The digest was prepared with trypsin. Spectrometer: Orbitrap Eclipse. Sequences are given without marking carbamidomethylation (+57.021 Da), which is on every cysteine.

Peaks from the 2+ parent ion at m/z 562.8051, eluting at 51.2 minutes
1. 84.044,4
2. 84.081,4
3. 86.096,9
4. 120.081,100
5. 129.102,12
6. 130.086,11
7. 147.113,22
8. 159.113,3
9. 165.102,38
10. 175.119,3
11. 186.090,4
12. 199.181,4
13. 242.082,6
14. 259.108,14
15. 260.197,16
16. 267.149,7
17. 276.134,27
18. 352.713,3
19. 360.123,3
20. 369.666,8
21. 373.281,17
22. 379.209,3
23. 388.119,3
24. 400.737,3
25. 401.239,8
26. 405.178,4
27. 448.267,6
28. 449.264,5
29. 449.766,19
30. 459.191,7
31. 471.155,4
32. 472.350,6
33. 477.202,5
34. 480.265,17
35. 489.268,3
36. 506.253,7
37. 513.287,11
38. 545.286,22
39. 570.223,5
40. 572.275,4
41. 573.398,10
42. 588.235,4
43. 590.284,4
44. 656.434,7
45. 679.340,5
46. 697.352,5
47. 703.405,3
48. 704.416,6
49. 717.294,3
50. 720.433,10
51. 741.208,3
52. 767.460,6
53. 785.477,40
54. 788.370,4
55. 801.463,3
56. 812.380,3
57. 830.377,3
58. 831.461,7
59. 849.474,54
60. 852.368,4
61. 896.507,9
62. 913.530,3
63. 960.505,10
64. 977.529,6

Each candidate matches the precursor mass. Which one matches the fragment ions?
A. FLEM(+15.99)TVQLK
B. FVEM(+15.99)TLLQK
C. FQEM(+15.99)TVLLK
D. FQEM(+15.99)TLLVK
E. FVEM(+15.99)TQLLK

Result: C, FQEM(+15.99)TVLLK.

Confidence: secure
Annotation: 120.08: imm. F | 849.47: y7 | 785.48: y7-CH4SO | 276.13: b2 | 147.11: y1 | 373.28: y3 | 480.27: y8-H2O 2+ | 260.20: y2 | 259.11: b2-NH3 | 129.10: y1-H2O | 130.09: y1-NH3 | 573.40: y5 | 720.43: y6 | 86.10: imm. L/I | 656.43: y6-CH4SO | 831.46: y7-H2O | 977.53: y8 | 472.35: y4 | 477.20: int(EM(+15.99)TV) | 84.08: imm. K-NH3 | 405.18: b3 | 84.04: imm. E-H2O | 489.27: y8 2+ | 913.53: y8-CH4SO | 703.41: y6-NH3